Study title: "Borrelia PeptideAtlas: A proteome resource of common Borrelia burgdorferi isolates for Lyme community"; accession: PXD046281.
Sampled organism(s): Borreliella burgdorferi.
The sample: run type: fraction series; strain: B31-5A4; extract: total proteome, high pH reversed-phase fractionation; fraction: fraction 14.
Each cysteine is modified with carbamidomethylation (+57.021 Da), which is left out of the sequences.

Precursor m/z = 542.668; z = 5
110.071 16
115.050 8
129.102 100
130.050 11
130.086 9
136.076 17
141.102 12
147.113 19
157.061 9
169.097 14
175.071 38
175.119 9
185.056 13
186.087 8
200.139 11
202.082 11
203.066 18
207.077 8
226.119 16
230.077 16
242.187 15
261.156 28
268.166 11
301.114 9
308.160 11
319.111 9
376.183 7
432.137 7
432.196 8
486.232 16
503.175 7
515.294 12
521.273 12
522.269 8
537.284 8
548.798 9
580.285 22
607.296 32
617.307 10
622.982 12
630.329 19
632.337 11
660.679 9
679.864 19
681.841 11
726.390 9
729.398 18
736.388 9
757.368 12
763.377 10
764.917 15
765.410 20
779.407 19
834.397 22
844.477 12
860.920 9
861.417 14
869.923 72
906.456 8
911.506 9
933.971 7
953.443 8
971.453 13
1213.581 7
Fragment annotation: -
Rank 1: no confident match
Precursor neutral mass: 2708.304 Da